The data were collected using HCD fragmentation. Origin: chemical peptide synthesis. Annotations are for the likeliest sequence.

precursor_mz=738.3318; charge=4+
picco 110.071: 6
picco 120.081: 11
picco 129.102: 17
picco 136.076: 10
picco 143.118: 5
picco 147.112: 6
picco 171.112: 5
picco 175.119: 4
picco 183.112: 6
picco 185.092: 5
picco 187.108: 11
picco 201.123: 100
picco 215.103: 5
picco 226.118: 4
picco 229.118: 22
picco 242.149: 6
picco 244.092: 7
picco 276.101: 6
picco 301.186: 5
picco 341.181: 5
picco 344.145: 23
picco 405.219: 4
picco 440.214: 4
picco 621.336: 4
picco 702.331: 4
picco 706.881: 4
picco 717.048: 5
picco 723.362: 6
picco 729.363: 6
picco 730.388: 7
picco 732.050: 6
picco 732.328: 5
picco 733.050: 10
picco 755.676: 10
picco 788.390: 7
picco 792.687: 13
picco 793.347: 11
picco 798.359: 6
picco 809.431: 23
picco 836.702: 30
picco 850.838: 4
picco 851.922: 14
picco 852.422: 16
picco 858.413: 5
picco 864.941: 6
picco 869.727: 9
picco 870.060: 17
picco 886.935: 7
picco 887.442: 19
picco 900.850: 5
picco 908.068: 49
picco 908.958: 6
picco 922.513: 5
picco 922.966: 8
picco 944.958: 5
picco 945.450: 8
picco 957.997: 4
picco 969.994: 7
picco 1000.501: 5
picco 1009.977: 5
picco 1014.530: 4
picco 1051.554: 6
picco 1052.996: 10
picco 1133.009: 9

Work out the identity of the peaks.
y_1 +R (175.12), y_6 (809.43), y_6++ (405.22), y_7 +L (922.51), y_8 +E (1051.55), y_13++ (851.92), y_14++ +A (887.44), y_15++ +D (944.96), y_17++ +SE (1053.00), y_17+++ (702.33), y_18++ +C[Carbamidomethyl] (1133.01), y_18+++ (755.68), y_19+++ +Q (798.36), y_20+++ +D (836.70), y_21+++ +V (869.73), y_22+++ +D (908.07), b_2 +DI (229.12), b_3 +D (344.15), a_2 (201.12), int DV-CO (187.11), int DV (215.10), int DQ (244.09), immonium H (110.07), immonium F (120.08), immonium Y (136.08), y_13++ isotope (852.42), y_21+++ isotope (870.06)

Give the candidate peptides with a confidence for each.
DIDVDQC[Carbamidomethyl]SEDAPEKC[Carbamidomethyl]HELPYFNIR
Probability correct: 99%
Competing matches: none